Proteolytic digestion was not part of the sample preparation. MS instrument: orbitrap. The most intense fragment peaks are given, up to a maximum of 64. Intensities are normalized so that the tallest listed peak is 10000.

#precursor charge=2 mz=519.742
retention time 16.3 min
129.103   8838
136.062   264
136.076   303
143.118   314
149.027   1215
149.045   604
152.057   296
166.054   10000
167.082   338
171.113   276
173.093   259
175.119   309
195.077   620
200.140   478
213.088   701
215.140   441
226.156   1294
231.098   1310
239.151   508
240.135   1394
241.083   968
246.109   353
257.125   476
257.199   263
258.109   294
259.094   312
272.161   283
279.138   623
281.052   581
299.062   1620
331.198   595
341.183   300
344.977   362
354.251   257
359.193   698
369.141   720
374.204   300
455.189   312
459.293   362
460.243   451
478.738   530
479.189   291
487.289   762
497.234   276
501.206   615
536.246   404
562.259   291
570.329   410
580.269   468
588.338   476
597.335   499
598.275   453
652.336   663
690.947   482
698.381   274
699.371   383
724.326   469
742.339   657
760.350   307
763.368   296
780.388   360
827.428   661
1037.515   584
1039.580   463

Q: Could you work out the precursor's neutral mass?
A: Mass (neutral) 1037.469 Da, computed as (m/z − 1.00728) × 2.

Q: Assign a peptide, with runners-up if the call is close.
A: EEQKTSGIM[Oxidation] (confidence 99%)

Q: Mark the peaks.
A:
166.054 → y1
215.140 → y2-CH4SO
231.098 → a2
241.083 → b2-H2O
246.109 → int TSG
259.094 → b2
272.161 → y3-CH4SO
279.138 → y2
359.193 → y4-CH4SO
369.141 → b3-H2O
374.204 → int KTSG
460.243 → y5-CH4SO
497.234 → b4-H2O
588.338 → y6-CH4SO
652.336 → y6
742.339 → b7-H2O
760.350 → b7
763.368 → y7-NH3
780.388 → y7

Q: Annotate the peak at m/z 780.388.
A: m/z 780.388: y7, the last 7 residues (QKTSGIM), charge 1+.